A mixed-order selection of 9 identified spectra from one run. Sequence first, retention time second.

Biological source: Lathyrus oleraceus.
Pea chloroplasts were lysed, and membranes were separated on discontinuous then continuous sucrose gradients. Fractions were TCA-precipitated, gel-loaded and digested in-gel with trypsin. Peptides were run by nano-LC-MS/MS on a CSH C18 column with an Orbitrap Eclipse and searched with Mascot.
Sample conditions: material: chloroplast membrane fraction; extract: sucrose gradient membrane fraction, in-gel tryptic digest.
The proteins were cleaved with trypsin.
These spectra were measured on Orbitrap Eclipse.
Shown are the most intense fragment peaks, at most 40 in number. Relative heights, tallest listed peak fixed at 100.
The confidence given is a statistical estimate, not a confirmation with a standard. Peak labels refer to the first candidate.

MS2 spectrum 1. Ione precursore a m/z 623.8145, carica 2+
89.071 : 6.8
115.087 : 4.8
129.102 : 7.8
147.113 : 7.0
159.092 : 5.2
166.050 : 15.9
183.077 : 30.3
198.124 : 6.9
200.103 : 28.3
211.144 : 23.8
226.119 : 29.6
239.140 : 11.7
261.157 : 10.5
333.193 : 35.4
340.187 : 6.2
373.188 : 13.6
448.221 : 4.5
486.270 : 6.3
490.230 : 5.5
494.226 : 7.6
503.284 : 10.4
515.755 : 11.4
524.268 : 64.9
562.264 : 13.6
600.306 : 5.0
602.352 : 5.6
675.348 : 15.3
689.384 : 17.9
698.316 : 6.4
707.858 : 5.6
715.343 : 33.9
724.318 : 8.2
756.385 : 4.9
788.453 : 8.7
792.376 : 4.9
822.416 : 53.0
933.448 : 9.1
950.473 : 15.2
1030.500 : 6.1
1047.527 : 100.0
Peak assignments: y1 +K = 147.113, y2 +W = 333.193, y3 +D = 448.221, y4 +N = 562.264, y5 +L = 675.348, y6 +F = 822.416, y7 +Q = 950.473, y8 +P = 1047.527, y8++ = 524.268, b2 +AQ = 200.103, y1-H2O = 129.102, y7-NH3 = 933.448, y8-NH3 = 1030.500, y8-NH3++ = 515.755, b2-NH3 = 183.077, int. QP-CO = 198.124, int. QP = 226.119, int. PQF = 373.188, int. PQFL = 486.270, int. FLND = 490.230, int. PQFLND = 715.343, imm W = 159.092
What it could be: {"AQPQFLNDWK": 0.99}
Elution time: 65.9 minutes

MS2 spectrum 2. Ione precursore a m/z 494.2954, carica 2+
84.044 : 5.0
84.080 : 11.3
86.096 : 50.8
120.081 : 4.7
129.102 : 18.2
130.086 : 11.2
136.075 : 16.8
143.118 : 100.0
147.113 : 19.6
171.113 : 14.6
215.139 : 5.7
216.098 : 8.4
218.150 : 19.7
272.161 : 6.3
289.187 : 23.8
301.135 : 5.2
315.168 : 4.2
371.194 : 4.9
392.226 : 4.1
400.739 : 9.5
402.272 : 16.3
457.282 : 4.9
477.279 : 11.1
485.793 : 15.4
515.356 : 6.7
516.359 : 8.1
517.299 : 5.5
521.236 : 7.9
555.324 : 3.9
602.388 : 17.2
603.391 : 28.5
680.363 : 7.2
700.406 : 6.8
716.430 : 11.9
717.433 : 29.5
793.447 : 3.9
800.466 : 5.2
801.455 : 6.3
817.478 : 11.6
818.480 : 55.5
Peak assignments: y1 +K = 147.113, y2 +A = 218.150, y3 +A = 289.187, y4 +L = 402.272, y5 +L = 515.356, y6 +S = 602.388, y7 +N = 716.430, y8 +T = 817.478, b2 +GL = 171.113, b3 +T = 272.161, y1-H2O = 129.102, y1-NH3 = 130.086, a2 = 143.118, int. LT = 215.139, int. TN = 216.098, int. NSL = 315.168, imm K-NH3 = 84.080, imm L/I = 86.096
What it could be: {"GLTNSLLAAK": 0.99}
Elution time: 49.6 minutes

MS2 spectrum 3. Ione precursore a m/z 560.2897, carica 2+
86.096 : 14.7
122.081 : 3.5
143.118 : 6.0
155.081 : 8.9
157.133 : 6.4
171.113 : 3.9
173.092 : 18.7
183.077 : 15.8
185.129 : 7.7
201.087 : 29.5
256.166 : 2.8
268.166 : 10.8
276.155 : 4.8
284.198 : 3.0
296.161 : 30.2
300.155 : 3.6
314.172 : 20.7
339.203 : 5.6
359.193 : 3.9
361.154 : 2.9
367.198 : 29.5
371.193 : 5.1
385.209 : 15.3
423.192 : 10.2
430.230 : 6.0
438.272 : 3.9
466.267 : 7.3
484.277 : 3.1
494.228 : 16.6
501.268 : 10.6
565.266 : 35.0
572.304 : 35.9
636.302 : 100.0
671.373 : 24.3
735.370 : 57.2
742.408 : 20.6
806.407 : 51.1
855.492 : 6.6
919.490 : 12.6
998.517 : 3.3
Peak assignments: y2 +EK = 276.155, y3 +M(ox) = 423.192, y4 +A = 494.228, y5 +A = 565.266, y6 +A = 636.302, y7 +V = 735.370, y8 +A = 806.407, y9 +L = 919.490, b2 +EA = 201.087, b3 +L = 314.172, b4 +A = 385.209, b5 +V = 484.277, y3-CH4SO = 359.193, y4-CH4SO = 430.230, y5-CH4SO = 501.268, y6-CH4SO = 572.304, y7-CH4SO = 671.373, y8-CH4SO = 742.408, y9-CH4SO = 855.492, b2-H2O = 183.077, b3-H2O = 296.161, b4-H2O = 367.198, b5-H2O = 466.267, a2 = 173.092, int. AV-CO = 143.118, int. AL-CO = 157.133, int. AV = 171.113, int. AL = 185.129, int. ALA = 256.166, int. LAV = 284.198, int. AAAM(ox) = 361.154, imm L/I = 86.096
What it could be: {"EALAVAAAM(ox)EK": 0.99}
Elution time: 30.1 minutes

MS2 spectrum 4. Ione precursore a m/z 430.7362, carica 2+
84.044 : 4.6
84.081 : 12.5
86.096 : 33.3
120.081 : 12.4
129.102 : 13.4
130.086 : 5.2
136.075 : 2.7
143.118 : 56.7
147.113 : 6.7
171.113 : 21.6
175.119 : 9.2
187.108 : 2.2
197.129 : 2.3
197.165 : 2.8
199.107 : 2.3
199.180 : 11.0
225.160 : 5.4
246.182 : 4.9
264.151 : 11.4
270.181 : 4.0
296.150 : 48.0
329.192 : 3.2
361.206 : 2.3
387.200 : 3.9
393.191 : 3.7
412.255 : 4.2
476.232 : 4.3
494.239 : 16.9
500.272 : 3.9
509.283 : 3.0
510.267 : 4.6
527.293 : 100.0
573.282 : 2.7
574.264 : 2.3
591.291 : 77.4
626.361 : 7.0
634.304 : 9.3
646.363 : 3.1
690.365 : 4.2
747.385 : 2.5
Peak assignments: y1 +R = 175.119, y3 +M(ox)A = 393.191, y4 +T = 494.239, y5 +P = 591.291, y5++ = 296.150, y6 +V = 690.365, b2 +GL = 171.113, b3 +V = 270.181, y3-CH4SO = 329.192, y4-H2O = 476.232, y5-CH4SO = 527.293, y5-H2O = 573.282, y5-NH3 = 574.264, y5-CH4SO++ = 264.151, y6-CH4SO = 626.361, a2 = 143.118, int. VP = 197.129, int. PT = 199.107, imm L/I = 86.096
What it could be: {"GLVPTM(ox)AR": 0.99}
Elution time: 25.2 minutes

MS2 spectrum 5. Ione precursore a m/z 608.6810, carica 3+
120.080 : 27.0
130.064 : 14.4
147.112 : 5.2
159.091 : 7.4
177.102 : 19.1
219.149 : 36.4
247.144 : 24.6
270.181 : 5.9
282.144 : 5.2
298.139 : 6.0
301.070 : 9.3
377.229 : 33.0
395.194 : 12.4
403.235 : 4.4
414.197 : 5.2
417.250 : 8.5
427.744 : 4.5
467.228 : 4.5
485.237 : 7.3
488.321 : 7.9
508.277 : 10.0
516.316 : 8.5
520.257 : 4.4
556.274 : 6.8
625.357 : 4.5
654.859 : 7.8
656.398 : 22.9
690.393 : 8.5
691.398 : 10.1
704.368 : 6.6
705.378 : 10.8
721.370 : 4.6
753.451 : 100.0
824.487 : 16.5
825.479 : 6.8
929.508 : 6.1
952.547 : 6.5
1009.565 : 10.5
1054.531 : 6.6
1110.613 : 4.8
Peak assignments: y1 +K = 147.112, y6 = 656.398, y7 +P = 753.451, y7++ = 377.229, y8 +A = 824.487, y10 +GA = 952.547, y11 +G = 1009.565, y12 +T = 1110.613, y14++ +PT = 654.859, b2 +VF = 247.144, b4 +VG = 403.235, b5 +L = 516.316, b10 = 929.508, a2 = 219.149, a5 = 488.321, int. VGL = 270.181, int. PAE = 298.139, int. PPAE = 395.194, int. PTTGG = 414.197, int. FVGL = 417.250, int. PTTGGA = 485.237, int. PPAEI = 508.277, imm F = 120.080
What it could be: {"VFVGLPTTGGAAPPAEIVK": 0.99}
Elution time: 82.6 minutes

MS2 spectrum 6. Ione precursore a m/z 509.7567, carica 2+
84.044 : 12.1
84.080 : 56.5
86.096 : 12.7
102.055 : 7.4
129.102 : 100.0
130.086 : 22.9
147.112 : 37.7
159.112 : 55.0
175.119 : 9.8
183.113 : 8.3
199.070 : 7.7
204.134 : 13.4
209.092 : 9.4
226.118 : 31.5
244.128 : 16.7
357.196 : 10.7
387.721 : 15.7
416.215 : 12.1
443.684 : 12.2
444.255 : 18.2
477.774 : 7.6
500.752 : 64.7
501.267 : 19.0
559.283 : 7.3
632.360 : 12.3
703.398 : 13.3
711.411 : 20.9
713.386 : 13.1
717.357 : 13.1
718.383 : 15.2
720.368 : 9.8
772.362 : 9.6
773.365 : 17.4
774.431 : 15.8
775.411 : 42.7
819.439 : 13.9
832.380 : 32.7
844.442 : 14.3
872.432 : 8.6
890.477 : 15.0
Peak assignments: y1 +K = 147.112, y5 = 632.360, y6 +A = 703.398, y7 +A = 774.431, y7++ = 387.721, y1-H2O = 129.102, y1-NH3 = 130.086, y8-NH3 = 872.432, a1 = 102.055, precursor-H2O++ = 500.752, imm E-H2O = 84.044, imm K-NH3 = 84.080, imm L/I = 86.096
What it could be: {"EDAADKLEK": 0.99}
Elution time: 13.3 minutes

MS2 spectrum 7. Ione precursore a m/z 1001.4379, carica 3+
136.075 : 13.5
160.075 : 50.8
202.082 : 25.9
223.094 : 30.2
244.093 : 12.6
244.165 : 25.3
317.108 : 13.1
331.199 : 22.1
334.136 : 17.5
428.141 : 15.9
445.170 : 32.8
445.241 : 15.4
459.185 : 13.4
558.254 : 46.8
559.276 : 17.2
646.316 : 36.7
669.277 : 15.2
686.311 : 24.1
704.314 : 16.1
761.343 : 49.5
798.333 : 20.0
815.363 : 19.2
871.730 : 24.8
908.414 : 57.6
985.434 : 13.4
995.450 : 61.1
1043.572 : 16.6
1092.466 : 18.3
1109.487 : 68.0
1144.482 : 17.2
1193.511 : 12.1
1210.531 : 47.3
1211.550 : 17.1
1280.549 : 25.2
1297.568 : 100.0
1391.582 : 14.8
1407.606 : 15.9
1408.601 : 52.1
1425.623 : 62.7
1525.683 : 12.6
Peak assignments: y2 +PK = 244.165, y3 +S = 331.199, y4 +N = 445.241, y5 +N = 559.276, y6 +S = 646.316, y7 +D = 761.343, y8 +F = 908.414, y9 +S = 995.450, y10 +N = 1109.487, y11 +T = 1210.531, y12 +S = 1297.568, y13 +Q = 1425.623, b2 +NS = 202.082, b3 +D = 317.108, b4 +Q = 445.170, b5 +L = 558.254, b6 +Q = 686.311, b7 +E = 815.363, b10 +SNQ = 1144.482, y10-NH3 = 1092.466, y11-NH3 = 1193.511, y12-NH3 = 1280.549, y13-H2O = 1407.606, y13-NH3 = 1408.601, y13-H2O++ = 704.314, y18-NH3++ = 985.434, b4-NH3 = 428.141, b6-NH3 = 669.277, b7-NH3 = 798.333, int. DQ = 244.093, int. QESN = 459.185, imm Y = 136.075
What it could be: {"NSDQLQESNQYNGVQSTNSFDSNNSPK": 0.99}
Elution time: 49.3 minutes

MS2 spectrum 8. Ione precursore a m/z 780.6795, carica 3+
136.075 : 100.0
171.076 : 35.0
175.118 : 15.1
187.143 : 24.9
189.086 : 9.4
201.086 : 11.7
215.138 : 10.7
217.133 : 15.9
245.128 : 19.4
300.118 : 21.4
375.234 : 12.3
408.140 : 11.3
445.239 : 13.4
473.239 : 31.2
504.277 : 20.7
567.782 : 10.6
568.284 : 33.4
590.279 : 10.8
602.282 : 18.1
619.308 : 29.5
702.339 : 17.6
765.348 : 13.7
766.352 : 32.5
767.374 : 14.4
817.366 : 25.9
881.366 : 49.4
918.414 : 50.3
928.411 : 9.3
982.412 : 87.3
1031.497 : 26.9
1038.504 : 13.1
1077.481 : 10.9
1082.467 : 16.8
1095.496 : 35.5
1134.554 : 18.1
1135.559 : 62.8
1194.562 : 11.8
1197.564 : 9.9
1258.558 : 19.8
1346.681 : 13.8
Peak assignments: y1 +R = 175.118, y3 +TV = 375.234, y4 +E = 504.277, y5 +D = 619.308, y7 +DM(ox) = 881.366, y8 +T = 982.412, y9 +L = 1095.496, y10 +Y = 1258.558, b2 +ST = 189.086, b9 = 1082.467, y5-NH3 = 602.282, y6-CH4SO = 702.339, y7-CH4SO = 817.366, y8-CH4SO = 918.414, y9-CH4SO = 1031.497, y9-H2O = 1077.481, y10-CH4SO = 1194.562, b2-H2O = 171.076, b3-H2O = 300.118, int. LT-CO = 187.143, int. LT = 215.138, int. PF-CO = 217.133, int. PF = 245.128, int. DEY = 408.140, int. PFLD = 473.239, int. PFLDEY = 765.348, imm Y = 136.075
What it could be: {"STEPFLDEYYLTDM(ox)DETVR": 0.99}
Elution time: 87.8 minutes

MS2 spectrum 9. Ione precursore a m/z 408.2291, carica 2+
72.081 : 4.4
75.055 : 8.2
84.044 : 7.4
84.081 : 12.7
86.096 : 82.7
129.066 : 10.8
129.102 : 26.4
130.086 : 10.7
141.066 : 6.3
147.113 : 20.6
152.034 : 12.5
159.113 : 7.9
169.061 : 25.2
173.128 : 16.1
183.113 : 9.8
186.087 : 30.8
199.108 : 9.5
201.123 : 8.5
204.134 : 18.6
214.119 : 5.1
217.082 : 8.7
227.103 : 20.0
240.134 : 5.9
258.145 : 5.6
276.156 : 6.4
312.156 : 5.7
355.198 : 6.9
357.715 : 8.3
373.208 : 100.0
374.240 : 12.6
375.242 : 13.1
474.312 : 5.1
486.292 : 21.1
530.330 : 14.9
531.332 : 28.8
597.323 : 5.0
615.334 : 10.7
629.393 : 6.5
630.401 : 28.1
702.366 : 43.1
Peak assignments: y1 +K = 147.113, y2 +E = 276.156, y3 +P = 373.208, y4 +L = 486.292, y5 +E = 615.334, y6 +S = 702.366, b2 +LS = 201.123, y1-H2O = 129.102, y1-NH3 = 130.086, y2-H2O = 258.145, y3-H2O = 355.198, y5-H2O = 597.323, b2-H2O = 183.113, b3-H2O = 312.156, a2 = 173.128, int. PE-CO = 199.108, int. SE = 217.082, int. PE = 227.103, imm E-H2O = 84.044, imm K-NH3 = 84.081, imm L/I = 86.096
What it could be: {"LSELPEK": 0.99}
Elution time: 20.8 minutes